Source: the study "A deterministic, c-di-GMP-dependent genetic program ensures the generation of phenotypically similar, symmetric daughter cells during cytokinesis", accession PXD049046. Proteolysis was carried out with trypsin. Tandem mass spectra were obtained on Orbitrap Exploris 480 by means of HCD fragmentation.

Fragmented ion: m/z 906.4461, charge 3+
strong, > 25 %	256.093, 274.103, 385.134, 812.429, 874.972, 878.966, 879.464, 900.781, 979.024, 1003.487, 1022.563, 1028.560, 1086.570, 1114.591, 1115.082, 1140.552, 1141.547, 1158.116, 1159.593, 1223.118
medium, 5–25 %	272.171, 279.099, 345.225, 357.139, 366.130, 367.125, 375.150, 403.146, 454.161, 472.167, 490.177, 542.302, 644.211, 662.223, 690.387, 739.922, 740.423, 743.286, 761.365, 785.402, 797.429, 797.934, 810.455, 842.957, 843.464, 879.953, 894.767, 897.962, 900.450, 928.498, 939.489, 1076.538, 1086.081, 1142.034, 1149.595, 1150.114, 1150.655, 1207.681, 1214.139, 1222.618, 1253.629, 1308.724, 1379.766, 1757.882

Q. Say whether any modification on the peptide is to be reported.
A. Reportable modification: yes; deamidation on N1.

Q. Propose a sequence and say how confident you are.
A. {"N[Deamidated]GTESGDVTVYDVATGKPLPNETVPR": "almost certain"}

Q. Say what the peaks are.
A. {"256.093": "b3-H2O", "272.171": "y2", "274.103": "b3", "279.099": "internal-YD", "375.150": "a4", "385.134": "b4-H2O", "403.146": "b4", "472.167": "b5-H2O", "490.177": "b5", "644.211": "b7-H2O", "662.223": "b7", "690.387": "y13(2+)", "739.922": "y14(2+)", "740.423": "y14(2+) 13C", "743.286": "b8-H2O", "797.429": "y15(2+)", "797.934": "y15(2+) 13C", "812.429": "y7", "878.966": "y16(2+)", "879.464": "y16(2+) 13C", "900.450": "precursor-H2O(3+)", "900.781": "precursor-NH3(3+)", "928.498": "y17(2+)", "979.024": "y18(2+)", "1022.563": "y9", "1028.560": "y19(2+)", "1086.081": "y20(2+)", "1114.591": "y21(2+)", "1149.595": "y22-NH3(2+)", "1150.655": "y10", "1207.681": "y11", "1222.618": "y23(2+)", "1223.118": "y23(2+) 13C", "1308.724": "y12", "1379.766": "y13"}

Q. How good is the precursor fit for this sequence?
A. Calculated m/z: 906.4470; error: -1.0 ppm.

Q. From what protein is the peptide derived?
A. prolyl oligopeptidase (BHS09_15135, A0AAE6FZJ4), residues 181 to 206 (not unique: other genes encoding it, 1).

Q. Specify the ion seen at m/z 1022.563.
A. m/z 1022.563 is due to y9, that is, the last 9 residues (PLPNETVPR), charge 1+.

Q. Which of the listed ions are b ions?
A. b3, b4, b5 and b7.